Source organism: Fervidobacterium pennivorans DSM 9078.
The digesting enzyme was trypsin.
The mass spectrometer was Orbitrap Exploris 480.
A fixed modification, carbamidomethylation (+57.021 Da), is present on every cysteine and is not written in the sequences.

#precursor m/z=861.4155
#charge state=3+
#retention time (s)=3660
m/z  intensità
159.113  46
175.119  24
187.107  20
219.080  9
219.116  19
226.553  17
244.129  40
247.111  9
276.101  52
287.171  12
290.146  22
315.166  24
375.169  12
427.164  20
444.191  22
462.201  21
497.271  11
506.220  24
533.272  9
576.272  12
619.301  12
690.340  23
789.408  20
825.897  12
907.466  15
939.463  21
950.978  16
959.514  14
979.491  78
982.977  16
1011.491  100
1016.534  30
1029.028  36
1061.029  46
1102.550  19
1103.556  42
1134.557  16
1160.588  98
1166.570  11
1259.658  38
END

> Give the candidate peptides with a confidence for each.
SVGAM(+15.99)VGSGGIVAITDDRCM(+15.99)VEVAR (0.99)

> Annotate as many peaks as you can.
159.11 a(2); 175.12 y(1); 187.11 b(2); 219.08 int AM(+15.99); 219.12 int M(+15.99)V-CO; 244.13 b(3); 247.11 int M(+15.99)V; 276.10 int GAM(+15.99); 287.17 y(5)^2; 315.17 b(4); 375.17 int VGAM(+15.99); 444.19 b(5)-H2O; 462.20 b(5); 497.27 b(6)-CH4SO; 576.27 y(9)^2; 825.90 y(14)^2; 907.47 y(17)-CH4SO^2; 939.46 y(17)^2; 950.98 y(18)-CH4SO^2; 979.49 y(19)-CH4SO^2; 982.98 y(18)^2; 1011.49 y(19)^2; 1029.03 y(20)-CH4SO^2; 1061.03 y(20)^2; 1102.55 b(13)

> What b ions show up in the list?
b2, b3, b4, b5 and b13.

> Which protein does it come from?
NADH:ubiquinone oxidoreductase, NADH-binding (51 kD) subunit (Ferpe_0861, H9UBT2), residues 457 to 481.

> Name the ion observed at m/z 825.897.
m/z 825.897: y(14)^2, the last 14 residues (VAITDDRCMVEVAR), charge 2+.

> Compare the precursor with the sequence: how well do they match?
Theoretical m/z = 861.4172, thus error = -2.0 ppm.